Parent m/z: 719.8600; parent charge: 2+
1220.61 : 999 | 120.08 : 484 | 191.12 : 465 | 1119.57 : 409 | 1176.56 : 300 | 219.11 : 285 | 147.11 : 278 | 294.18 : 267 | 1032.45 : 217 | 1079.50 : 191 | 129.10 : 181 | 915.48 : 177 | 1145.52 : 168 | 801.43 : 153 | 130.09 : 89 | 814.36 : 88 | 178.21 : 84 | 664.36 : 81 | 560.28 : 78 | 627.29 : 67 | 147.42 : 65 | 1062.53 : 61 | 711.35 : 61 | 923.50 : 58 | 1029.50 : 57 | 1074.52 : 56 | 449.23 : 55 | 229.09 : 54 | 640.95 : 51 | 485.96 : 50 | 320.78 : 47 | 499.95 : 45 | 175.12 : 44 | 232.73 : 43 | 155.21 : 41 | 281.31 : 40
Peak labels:
* 120.08 = imm. F
* 129.10 = y1-H2O
* 130.09 = y1-NH3
* 147.11 = y1
* 191.12 = a2
* 219.11 = b2
* 294.18 = y2
* 449.23 = y7-H2O++
* 560.28 = y9++
* 664.36 = y5
* 711.35 = precursor-NH3++
* 801.43 = y6
* 915.48 = y7
* 1032.45 = b9
* 1062.53 = y8
* 1119.57 = y9
* 1145.52 = b10
* 1220.61 = y10
Likeliest peptide: AFTGFNHQELFK
Certainty: very high
Formula: C68H95N17O18
Intensity explained: 77%
From protein: ATP-dependent RNA helicase (LOC113492530, A0A7E5VC45)
Position in protein: 476-487
Taxon: Trichoplusia ni
Residues whose order the peaks leave open: A1-F2, Q8-E9

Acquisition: Species in the dataset: Spodoptera frugiperda and Trichoplusia ni. Sample details: strain: High Five; material: cells; extract: tryptic peptides, high pH reversed-phase prefractionated; method: MaxQuant Andromeda peak list, HCD FTMS. Enzymatic digestion was performed using trypsin. Fragment peaks have been charge-reduced to 1+ wherever their charge could be determined.